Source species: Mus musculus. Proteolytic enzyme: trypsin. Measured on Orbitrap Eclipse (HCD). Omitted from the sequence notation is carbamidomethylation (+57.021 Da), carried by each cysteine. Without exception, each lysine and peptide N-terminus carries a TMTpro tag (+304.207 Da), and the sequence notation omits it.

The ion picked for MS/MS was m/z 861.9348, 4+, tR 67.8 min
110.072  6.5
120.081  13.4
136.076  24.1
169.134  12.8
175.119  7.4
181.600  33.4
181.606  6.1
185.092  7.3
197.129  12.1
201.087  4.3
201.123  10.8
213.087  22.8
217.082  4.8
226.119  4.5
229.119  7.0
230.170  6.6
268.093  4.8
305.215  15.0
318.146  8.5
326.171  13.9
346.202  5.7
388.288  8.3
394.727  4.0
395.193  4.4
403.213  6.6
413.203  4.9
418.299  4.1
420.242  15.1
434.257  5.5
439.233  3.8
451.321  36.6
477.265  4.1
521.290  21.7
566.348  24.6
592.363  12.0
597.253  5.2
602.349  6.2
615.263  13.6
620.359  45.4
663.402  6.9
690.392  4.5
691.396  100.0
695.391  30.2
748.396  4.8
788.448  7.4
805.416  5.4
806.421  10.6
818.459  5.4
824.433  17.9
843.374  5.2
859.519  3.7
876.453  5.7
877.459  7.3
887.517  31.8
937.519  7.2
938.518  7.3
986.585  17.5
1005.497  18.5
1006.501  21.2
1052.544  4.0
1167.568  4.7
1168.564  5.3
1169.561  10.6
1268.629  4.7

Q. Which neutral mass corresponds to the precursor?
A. M = (m/z − 1.00728) × 4 = 3443.710 Da.

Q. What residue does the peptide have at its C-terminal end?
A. Lysine [K].

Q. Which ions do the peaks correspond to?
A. 451.321 [y1 +K]; 566.348 [y2 +D]; 695.391 [y3 +E]; 824.433 [y4 +E]; 937.519 [y5 +L]; 1052.544 [y6 +D]; 1167.568 [y7 +D]; 420.242 [b1 +D]; 521.290 [b2 +T]; 620.359 [b3 +V]; 691.396 [b4 +A]; 788.448 [b5 +P]; 887.517 [b6 +V]; 986.585 [b7 +V]; 806.421 [y4-H2O]; 602.349 [b3-H2O]; 592.363 [a3]; 663.402 [a4]; 859.519 [a6]; 169.134 [internal-PV-CO]; 185.092 [internal-PD-CO]; 197.129 [internal-PV]; 201.123 [internal-TV]; 213.087 [internal-PD]; 217.082 [internal-DT]; 229.119 [internal-DL]; 326.171 [internal-PDL]; 413.203 [internal-PDLS]; 615.263 [internal-PDLSSD]; 120.081 [F immonium]; 305.215 [cleaved tag]; 938.518 [y5 iso1]; 1168.564 [y7 iso1]

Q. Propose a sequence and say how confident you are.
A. DTVAPVVPDLSSDIDTSNFDDLEEDK
Certainty: 99%
Other candidates: none in contention

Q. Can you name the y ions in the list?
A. y1, y2, y3, y4, y5, y6 and y7.

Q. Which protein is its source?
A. Rho-associated protein kinase 1 (Rock1, P70335), residues 350 to 375.

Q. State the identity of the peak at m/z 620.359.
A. m/z 620.359, ion b3, the first 3 residues (DTV), charge 1+.

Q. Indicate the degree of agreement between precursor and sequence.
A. The theoretical m/z is 861.9314, which gives an error of +4.0 ppm.